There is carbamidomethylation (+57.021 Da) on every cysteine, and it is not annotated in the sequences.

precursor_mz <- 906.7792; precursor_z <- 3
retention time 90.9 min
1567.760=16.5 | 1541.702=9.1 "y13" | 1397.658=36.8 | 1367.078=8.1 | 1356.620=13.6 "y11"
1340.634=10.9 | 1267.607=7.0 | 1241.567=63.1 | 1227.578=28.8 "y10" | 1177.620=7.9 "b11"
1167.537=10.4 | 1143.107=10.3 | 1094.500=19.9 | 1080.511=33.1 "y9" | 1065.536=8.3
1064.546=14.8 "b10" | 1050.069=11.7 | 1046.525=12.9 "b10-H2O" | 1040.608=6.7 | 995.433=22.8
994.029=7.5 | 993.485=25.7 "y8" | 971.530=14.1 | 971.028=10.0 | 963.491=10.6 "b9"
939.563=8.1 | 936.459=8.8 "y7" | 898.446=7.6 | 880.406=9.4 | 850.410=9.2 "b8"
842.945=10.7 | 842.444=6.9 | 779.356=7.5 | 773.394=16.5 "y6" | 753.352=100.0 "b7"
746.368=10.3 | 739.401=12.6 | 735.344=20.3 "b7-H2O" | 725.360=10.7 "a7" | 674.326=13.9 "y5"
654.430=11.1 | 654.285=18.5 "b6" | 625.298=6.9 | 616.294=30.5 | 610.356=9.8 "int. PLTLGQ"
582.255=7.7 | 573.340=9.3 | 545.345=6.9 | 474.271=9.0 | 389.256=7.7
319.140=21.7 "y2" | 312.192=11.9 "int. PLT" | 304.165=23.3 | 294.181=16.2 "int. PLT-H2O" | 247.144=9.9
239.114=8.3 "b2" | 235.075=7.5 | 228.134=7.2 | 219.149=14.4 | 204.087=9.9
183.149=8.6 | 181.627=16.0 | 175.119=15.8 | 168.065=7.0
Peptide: THTQDAVPLTLGQEFSGYVQQVHY [99%]
Modifications: none
Molecular formula: C122H180N32O39
Theoretical neutral mass: 2717.3085 Da
Mass error: +2.7 ppm
Share of listed intensity explained: 44%
Bond coverage: 15 of 23
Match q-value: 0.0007
Termini: one end was not made by the enzyme
Order not fixed by the main ion series: T1-H2, T3-A6, G12-Q13, Q20-V22, H23-Y24

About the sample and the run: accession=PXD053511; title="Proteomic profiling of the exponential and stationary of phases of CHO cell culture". Material from Cricetulus griseus was analysed. Experimental condition: strain: CHO-K1GS (non-antibody producing); material: cell pellet; medium: CD FortiCHO with 4 mM L-glutamine; treatment: cycloheximide before harvest; dose: 100 µg/ml for 5 min; time: 96 h (exponential phase). The proteins had been digested by trypsin. Fragmentation: HCD; instrument: Orbitrap Eclipse.